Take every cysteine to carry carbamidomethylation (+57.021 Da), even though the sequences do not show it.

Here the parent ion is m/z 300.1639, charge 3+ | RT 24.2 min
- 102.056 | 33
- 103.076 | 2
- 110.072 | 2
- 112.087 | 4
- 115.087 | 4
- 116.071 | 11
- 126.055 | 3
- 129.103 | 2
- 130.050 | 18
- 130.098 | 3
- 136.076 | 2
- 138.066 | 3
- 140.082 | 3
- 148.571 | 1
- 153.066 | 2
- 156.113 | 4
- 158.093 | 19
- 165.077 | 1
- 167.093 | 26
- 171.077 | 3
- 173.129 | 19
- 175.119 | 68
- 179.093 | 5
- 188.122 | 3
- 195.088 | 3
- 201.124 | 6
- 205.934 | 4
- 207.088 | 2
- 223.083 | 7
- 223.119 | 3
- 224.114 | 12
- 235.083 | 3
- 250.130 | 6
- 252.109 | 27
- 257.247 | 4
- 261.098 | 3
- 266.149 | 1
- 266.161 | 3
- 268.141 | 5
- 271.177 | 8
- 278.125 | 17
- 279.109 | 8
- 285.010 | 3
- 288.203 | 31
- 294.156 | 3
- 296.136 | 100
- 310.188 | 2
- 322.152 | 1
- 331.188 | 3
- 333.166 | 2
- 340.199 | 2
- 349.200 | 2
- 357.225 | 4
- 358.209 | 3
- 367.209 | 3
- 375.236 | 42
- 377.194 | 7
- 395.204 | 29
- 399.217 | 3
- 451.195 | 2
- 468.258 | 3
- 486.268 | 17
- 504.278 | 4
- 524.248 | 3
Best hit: HEKESLR
P(correct): 95%
Elemental formula: C37H63N13O13
Calculated monoisotopic mass: 897.4668 Da
Mass error: +3.4 ppm
Intensity explained: 45%
Cleavages seen: 4 of 6
Taxon: Equus caballus
Labelled peaks:
mz,ion
102.056,imm E
110.072,imm H
112.087,imm R-NH3
158.093,y1-NH3
175.119,y1
188.122,y3++
271.177,y2-NH3
288.203,y2
294.156,precursor-H2O+++
357.225,y3-H2O
358.209,y3-NH3
367.209,a3
375.236,y3
377.194,b3-H2O
395.204,b3
486.268,y4-H2O
504.278,y4
524.248,b4

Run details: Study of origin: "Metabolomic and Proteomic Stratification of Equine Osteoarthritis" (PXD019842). This one is from Equus caballus. Recorded for this sample: material: synovial fluid; extract: ProteoMiner depleted. Digestion: trypsin. Data acquired on Q Exactive.